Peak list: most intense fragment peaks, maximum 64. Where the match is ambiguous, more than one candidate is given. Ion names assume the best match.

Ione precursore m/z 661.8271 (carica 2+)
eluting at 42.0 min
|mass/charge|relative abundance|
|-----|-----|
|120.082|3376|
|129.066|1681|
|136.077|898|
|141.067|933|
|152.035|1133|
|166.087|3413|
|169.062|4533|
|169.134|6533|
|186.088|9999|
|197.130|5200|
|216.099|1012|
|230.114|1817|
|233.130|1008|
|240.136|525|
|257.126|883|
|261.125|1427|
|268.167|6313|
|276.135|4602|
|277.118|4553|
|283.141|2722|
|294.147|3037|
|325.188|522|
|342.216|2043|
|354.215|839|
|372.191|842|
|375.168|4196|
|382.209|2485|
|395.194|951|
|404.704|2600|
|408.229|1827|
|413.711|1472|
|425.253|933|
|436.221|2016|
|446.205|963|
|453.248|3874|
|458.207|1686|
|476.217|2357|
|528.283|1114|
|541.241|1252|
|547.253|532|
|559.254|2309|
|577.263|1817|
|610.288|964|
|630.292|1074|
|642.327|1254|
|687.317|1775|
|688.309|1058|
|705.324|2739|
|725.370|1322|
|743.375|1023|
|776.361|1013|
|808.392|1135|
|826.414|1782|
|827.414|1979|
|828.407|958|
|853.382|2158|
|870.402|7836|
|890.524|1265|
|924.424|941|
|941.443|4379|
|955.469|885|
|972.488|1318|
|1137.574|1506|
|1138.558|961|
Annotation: y1 +F = 166.087 | y2 +Q = 294.147 | y3 +T = 395.194 | y5 +NT = 610.288 | y7 +PY = 870.402 | y8 +A = 941.443 | y10 +PV = 1137.574 | b2 +GQ = 186.088 | b3 +P = 283.141 | b4 +V = 382.209 | b5 +A = 453.248 | b8 +PYN = 827.414 | y2-H2O = 276.135 | y2-NH3 = 277.118 | y7-NH3 = 853.382 | y8-NH3 = 924.424 | b2-NH3 = 169.062 | b5-NH3 = 436.221 | a4 = 354.215 | a5 = 425.253 | internal-PV-CO = 169.134 | internal-PV = 197.130 | internal-NT = 216.099 | internal-TQ = 230.114 | internal-PY-CO = 233.130 | internal-PY = 261.125 | internal-PVA = 268.167 | internal-QPV = 325.188 | internal-PYN = 375.168 | internal-APYN = 446.205 | internal-PYNT = 476.217 | internal-PVAPY = 528.283 | internal-PYNTT = 577.263 | internal-PVAPYN = 642.327 | internal-PYNTTQ = 705.324 | imm(F) = 120.082 | imm(Y) = 136.077
Peptide call: GQPVAPYNTTQF
Conf.: secure
Monoisotopic mass: 1321.6303 Da
Share of listed intensity explained: 75%
Cleavages seen: 9 of 11
Precursor neutral mass: 1321.640 Da
Residues whose order the peaks leave open: G1-Q2, P6-Y7

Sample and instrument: Source species: Homo sapiens. Tandem mass spectra were obtained by HCD.